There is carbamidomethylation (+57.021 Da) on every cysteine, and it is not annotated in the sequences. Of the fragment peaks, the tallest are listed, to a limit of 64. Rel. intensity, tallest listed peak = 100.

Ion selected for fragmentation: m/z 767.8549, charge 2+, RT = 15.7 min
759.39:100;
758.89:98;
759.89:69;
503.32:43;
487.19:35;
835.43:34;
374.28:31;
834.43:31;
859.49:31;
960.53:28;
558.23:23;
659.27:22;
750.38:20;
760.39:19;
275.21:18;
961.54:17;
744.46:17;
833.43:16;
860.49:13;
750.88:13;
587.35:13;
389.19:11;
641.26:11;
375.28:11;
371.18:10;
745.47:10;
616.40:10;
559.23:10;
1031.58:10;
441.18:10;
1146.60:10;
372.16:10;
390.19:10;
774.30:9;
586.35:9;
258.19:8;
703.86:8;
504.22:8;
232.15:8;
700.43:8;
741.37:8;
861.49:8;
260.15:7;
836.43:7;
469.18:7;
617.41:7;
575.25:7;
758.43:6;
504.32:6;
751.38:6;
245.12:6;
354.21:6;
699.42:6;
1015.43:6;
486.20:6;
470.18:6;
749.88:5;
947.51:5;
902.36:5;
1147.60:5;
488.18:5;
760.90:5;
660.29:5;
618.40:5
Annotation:
758.89	prec-H2O++
503.32	y4+
487.19	b4-NH3+
374.28	y3+
859.49	y7+
960.53	y8+
558.23	b5-NH3+
659.27	b6-NH3+
275.21	y2+
961.54	y8+ iso1
744.46	y6+
860.49	y7+ iso1
389.19	b3+
375.28	y3+ iso1
371.18	b3-H2O+
745.47	y6+ iso1
616.40	y5+
559.23	b5-NH3+ iso1
1031.58	y9+
1146.60	y10+
774.30	b7-NH3+
258.19	y2-NH3+
703.86	y12++
504.22	b4+
232.15	a2+
260.15	b2+
575.25	b5+
1015.43	b9-NH3+
486.20	b4-H2O+
902.36	b8-NH3+
1147.60	y10+ iso1
488.18	b4-NH3+ iso1
660.29	b6-NH3+ iso1
Call: QMEDATDQIEVQK, near certain, 99%
Mods: none | Elemental formula: C62H103N17O26S | Error: -1.8 ppm | Intensity explained: 54% | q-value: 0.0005 | Taxon: Saccharomyces cerevisiae | Observed mass: 1533.695 Da | Cleavage: one end was not made by the enzyme | Order not fixed by the main ion series: Q12-K13

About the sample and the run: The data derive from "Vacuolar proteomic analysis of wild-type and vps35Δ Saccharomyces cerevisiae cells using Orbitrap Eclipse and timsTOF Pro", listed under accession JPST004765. Sample: Saccharomyces cerevisiae. Conditions of this sample: strain: BY4741; material: isolated vacuoles; genotype: vps35 deletion; time: stationary phase. Protease used: trypsin. Expect fragment mass errors of up to 0.5 m/z.